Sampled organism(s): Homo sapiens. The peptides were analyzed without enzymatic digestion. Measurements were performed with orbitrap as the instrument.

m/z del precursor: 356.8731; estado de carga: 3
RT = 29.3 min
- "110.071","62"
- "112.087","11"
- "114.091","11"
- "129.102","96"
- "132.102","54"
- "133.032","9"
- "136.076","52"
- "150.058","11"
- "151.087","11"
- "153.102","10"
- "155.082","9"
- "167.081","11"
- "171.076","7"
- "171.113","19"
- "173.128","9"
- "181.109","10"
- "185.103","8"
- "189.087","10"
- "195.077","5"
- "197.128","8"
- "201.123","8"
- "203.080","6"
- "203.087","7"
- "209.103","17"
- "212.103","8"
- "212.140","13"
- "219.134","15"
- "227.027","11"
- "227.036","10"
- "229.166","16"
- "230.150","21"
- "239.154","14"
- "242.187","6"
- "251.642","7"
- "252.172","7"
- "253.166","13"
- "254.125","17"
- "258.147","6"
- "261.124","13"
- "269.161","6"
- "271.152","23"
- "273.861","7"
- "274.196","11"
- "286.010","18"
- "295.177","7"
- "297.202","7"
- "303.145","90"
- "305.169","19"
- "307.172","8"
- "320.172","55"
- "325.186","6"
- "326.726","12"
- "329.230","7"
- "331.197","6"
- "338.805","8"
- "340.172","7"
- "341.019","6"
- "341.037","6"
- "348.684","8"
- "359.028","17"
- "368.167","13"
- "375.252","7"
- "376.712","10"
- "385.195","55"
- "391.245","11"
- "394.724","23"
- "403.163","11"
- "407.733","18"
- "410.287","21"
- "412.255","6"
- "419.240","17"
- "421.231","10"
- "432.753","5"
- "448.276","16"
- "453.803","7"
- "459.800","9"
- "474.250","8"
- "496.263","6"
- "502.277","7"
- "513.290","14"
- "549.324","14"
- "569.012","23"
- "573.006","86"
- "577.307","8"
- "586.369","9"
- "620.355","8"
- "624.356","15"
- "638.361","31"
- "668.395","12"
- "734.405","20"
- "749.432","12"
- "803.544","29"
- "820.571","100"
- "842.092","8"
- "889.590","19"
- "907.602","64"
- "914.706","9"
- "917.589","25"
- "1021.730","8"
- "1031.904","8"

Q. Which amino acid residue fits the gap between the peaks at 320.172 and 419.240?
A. The interval measures 99.068 and matches valine (V), residue mass 99.068.

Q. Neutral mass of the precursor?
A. It comes to 1067.597 Da, via (m/z − 1.00728) × 3.

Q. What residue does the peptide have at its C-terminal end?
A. It is leucine or isoleucine (L/I).

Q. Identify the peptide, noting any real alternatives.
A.
1. YRVTTKTSL, 99%

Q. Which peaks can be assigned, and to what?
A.
| m/z | ion |
|---|---|
| 132.102 | y1 |
| 219.134 | y2 |
| 448.276 | y4 |
| 549.324 | y5 |
| 320.172 | b2 |
| 419.240 | b3 |
| 749.432 | b6 |
| 114.091 | y1-H2O |
| 201.123 | y2-H2O |
| 303.145 | b2-NH3 |
| 502.277 | b4-H2O |
| 251.642 | b4-H2O 2+ |
| 391.245 | a3 |
| 331.197 | int TTK |
| 112.087 | Imm-R-NH3 |
| 136.076 | Imm-Y |

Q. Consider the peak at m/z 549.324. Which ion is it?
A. The peak at m/z 549.324 is assigned to y5, which represents the last 5 residues (TKTSL), charge 1+.

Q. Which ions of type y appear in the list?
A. y1, y2, y4 and y5.

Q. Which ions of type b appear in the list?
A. b2, b3 and b6.